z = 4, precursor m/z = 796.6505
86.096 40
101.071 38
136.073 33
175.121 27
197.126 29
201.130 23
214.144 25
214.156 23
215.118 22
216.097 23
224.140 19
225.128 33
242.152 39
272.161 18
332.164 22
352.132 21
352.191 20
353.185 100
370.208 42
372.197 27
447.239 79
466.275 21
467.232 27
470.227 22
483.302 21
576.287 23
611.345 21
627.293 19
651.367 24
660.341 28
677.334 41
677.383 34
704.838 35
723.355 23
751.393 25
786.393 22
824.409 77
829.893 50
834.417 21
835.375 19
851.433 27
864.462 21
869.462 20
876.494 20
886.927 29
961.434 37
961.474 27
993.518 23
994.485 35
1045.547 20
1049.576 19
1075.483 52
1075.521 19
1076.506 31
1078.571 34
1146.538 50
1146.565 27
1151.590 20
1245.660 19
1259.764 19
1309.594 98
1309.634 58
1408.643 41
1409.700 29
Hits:
#1 QLQLQGGSGLNTGSALSYVYANHFTEAGGSR | probable
Mods: none
Formula: C137H211N41O47
Monoisotopic mass: 3182.5381 Da
Error: +10.9 ppm
Share of listed intensity explained: 57%
Backbone bonds with an ion: 16 of 30
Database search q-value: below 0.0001
Protein match: Collagen alpha-3(VI) chain (COL6A3, P12111)
Observed mass: 3182.573 Da
Residues the ladder does not order: Q1-L2, G6-G9, L10-L16, S17-Y18, A27-S30
Identified fragments: y1 175.121 | y5 447.239 | y6 576.287 | y7 677.334 | y8 824.409 | y9 961.434 | y10 1075.483 | y11 1146.538 | y12 1309.594 | y13 1408.643 | y13(2+) 704.838 | y13(3+) 470.227 | y15(2+) 829.893 | b2 242.152 | b3 370.208 | b4 483.302 | b5 611.345 | b9 869.462 | y5-H2O(2+) 215.118 | b2-H2O 224.140 | b2-NH3 225.128 | b3-NH3 353.185 | b4-NH3 466.275 | b9-H2O 851.433 | b11-H2O 1078.571 | a1 101.071 | a2 214.156 | int(SAL) 272.161 | imm(L/I) 86.096

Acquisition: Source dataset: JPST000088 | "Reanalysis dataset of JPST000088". Species of origin: Homo sapiens. Protease used: trypsin. Instrument: TripleTOF 5600.